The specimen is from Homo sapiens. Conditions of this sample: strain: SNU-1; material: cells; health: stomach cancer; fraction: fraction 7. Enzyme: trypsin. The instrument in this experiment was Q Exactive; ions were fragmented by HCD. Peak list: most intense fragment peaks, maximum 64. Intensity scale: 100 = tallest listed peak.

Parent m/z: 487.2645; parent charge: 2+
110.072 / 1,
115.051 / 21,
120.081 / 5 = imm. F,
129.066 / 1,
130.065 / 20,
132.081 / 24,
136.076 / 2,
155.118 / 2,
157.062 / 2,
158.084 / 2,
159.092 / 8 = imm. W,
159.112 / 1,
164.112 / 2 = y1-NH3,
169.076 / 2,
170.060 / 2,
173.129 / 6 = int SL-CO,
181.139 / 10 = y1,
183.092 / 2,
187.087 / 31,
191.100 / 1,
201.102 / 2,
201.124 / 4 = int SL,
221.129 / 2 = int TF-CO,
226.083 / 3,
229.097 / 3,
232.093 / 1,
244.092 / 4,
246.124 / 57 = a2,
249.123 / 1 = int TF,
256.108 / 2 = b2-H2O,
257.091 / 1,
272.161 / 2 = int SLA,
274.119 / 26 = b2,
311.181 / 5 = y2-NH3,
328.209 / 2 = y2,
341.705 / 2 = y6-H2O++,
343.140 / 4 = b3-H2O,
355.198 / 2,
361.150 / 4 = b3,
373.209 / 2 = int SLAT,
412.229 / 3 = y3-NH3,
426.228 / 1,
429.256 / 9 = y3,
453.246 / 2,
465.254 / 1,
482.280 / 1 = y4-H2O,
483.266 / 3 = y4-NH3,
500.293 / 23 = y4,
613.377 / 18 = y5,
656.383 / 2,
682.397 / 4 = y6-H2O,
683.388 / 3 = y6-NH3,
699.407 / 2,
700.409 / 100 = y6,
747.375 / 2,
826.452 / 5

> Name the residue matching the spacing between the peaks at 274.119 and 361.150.
Observed difference: 87.031. Matching residue: serine (S). Residue mass: 87.032.

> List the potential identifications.
SWSLATFR(+6.02) (high, 99%)

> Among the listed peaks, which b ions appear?
b2 and b3.

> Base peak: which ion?
You are looking at y6 at m/z 700.409, which corresponds to the last 6 residues (SLATFR), charge 1+.

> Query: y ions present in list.
y1, y2, y3, y4, y5 and y6.